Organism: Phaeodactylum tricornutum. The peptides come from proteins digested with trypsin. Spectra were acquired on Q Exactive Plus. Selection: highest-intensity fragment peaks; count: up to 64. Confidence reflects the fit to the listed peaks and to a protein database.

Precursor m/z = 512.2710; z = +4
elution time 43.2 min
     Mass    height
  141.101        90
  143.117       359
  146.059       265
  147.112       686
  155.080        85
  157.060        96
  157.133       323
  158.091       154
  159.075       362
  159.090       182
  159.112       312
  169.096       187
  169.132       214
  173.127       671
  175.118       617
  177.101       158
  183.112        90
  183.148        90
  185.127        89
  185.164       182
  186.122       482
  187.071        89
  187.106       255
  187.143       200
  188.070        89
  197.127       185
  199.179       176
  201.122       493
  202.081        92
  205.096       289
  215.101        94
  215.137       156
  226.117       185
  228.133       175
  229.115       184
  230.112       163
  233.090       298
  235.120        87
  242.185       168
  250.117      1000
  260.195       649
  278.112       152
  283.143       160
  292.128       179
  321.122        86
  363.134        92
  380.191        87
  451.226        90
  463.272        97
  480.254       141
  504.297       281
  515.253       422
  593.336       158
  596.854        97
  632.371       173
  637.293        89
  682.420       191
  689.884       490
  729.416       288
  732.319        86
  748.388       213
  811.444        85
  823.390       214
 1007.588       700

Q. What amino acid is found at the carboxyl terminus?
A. Lysine, K.

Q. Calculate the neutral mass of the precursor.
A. Take the m/z, subtract 1.00728, multiply what remains by 4, and you get 2045.055 Da.

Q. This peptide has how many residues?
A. 19 residues.

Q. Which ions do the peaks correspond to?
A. 147.112 (y1) | 260.195 (y2) | 187.143 (y3++) | 1007.588 (y9) | 504.297 (y9++) | 596.854 (y11++) | 632.371 (y12++) | 689.884 (y13++) | 811.444 (y16++) | 278.112 (b2) | 637.293 (b12++) | 242.185 (y2-H2O) | 250.117 (a2) | 292.128 (int FGS)

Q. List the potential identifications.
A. NYFGSVDAGKPHDATLLLK
Confidence: confident, 99%

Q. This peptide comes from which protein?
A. S-formylglutathione hydrolase (PHATRDRAFT_17427, B7FP91), residues 204 to 222.

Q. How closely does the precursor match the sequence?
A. Compared with the calculated m/z (512.2718), the error amounts to -1.6 ppm.

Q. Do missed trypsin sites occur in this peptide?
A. No missed sites.

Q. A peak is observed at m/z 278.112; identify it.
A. The peak at m/z 278.112 is assigned to b2, which represents the first 2 residues (NY), charge 1+.